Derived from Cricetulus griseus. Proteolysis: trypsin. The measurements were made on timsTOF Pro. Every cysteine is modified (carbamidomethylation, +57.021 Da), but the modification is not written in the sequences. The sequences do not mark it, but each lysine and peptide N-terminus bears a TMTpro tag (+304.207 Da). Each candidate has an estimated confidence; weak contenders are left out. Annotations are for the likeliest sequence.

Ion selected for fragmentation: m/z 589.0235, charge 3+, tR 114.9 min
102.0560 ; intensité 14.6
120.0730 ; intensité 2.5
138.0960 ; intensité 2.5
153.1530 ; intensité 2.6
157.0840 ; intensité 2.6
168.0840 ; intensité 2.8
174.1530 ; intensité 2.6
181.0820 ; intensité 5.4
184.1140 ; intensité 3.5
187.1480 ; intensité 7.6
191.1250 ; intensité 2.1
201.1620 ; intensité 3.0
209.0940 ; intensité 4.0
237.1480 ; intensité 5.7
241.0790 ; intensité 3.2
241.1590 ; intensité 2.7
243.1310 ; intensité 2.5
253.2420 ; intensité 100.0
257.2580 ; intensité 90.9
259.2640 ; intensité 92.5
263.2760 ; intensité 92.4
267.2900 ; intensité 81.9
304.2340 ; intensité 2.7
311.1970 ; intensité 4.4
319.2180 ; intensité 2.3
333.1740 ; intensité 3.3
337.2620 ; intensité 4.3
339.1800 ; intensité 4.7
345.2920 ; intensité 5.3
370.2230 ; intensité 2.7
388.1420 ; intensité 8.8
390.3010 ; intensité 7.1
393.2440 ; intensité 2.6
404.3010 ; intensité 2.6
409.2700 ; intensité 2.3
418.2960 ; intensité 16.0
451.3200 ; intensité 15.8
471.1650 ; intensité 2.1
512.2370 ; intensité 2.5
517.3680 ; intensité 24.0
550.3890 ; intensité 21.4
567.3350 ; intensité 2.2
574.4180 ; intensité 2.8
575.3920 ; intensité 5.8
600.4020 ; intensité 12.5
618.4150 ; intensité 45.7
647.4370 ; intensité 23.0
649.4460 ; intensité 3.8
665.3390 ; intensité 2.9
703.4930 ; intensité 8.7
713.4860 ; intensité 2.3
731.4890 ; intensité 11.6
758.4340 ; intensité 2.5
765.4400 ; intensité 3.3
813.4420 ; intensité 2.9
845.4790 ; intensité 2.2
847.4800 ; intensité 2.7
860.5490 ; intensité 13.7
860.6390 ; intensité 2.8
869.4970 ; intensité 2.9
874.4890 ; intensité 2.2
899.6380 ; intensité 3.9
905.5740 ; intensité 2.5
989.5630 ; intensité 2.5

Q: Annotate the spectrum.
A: 451.3200 -> y1 +K, 550.3890 -> y2 +V, 647.4370 -> y3 +P, 418.2960 -> b1 +I, 517.3680 -> b2 +V, 618.4150 -> b3 +T, 731.4890 -> b4 +L, 860.5490 -> b5 +E, 600.4020 -> b3-H2O, 713.4860 -> b4-H2O, 390.3010 -> a1, 102.0560 -> imm E

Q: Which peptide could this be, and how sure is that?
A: IVTLEEEPVK, 99%

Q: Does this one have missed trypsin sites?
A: Missed cleavages: none.

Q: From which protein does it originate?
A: Dual E2 ubiquitin-conjugating enzyme/E3 ubiquitin-protein ligase BIRC6 (Birc6, A0A9J7GBH6), residues 847 to 856.